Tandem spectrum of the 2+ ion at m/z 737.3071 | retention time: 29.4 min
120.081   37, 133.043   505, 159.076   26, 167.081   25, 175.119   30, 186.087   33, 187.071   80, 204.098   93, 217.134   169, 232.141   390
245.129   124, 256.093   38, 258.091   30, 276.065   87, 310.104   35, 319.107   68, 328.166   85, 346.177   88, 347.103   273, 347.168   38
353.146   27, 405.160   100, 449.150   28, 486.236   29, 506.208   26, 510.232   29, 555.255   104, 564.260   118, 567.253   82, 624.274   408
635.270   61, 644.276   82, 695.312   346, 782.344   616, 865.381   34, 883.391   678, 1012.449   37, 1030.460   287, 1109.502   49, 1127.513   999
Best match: ADC(cam)PFTSAGGYDGR, 99%
Molecular formula: C61H88N18O23S; Theoretical neutral mass: 1472.5990 Da; Error: +0.4 ppm; Share of listed intensity explained: 96%; Order taken from the database: A1-D2
Annotated peaks:
120.081  imm(F)
133.043  imm(C(cam))
159.076  a2
175.119  y1
186.087  internal-AGG
187.071  b2
217.134  internal-PF-CO
232.141  y2
245.129  internal-PF
258.091  internal-C(cam)P
276.065  internal-DC(cam)
319.107  a3
328.166  internal-PFT-H2O
346.177  internal-PFT
347.103  b3
347.168  y3
405.160  internal-C(cam)PF
506.208  internal-C(cam)PFT
510.232  y4
555.255  y11-H2O 2+
564.260  y11 2+
567.253  y5
624.274  y6
635.270  y12-H2O 2+
644.276  y12 2+
695.312  y7
782.344  y8
865.381  y9-H2O
883.391  y9
1012.449  y10-H2O
1030.460  y10
1109.502  y11-H2O
1127.513  y11

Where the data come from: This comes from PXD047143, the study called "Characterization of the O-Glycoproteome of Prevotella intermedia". Sample origin: Prevotella intermedia ATCC 25611 = DSM 20706. Recorded for this sample: strain: ATCC 25611. The proteins underwent trypsin digestion. For these measurements the instrument was Orbitrap Fusion Lumos.